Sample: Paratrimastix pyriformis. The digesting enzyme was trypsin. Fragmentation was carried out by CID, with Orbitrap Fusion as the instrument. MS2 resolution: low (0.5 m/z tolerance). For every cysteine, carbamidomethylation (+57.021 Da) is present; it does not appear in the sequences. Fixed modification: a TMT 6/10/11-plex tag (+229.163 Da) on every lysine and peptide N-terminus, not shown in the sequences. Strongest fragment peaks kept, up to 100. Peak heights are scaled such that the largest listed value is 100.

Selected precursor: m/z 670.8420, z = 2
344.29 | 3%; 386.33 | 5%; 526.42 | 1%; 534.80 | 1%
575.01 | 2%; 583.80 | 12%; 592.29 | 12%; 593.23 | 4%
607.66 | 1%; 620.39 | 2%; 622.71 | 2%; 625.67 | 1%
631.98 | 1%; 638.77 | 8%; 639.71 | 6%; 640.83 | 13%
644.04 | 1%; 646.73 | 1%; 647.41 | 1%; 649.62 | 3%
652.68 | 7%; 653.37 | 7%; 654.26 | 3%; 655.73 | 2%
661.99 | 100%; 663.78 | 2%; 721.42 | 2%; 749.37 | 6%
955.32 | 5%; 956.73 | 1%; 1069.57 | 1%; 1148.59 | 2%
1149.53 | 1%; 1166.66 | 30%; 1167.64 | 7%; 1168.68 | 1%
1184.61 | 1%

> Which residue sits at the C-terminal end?
Residue: arginine (R).

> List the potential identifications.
{"RFSEGSSADR": "99%"}

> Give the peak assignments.
ion	m/z
y3-NH3+	344.29
b1+	386.33
b9++	583.80
y6+	592.29
y6+ 13C	593.23
parent-H2O++	661.99
b4+	749.37
y9+	955.32
b9-H2O+	1148.59
b9+	1166.66
b9+ 13C	1167.64

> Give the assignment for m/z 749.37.
The m/z 749.37 peak is b4+, meaning the first 4 residues (RFSE), charge 1+.

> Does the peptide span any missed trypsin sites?
Cleavage was missed after R1, for a total of 1.

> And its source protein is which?
26S proteasome regulatory subunit S10B B (PAPYR_4116, A0ABQ8UMN2), residues 242 to 251.

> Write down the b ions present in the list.
b1, b4 and b9.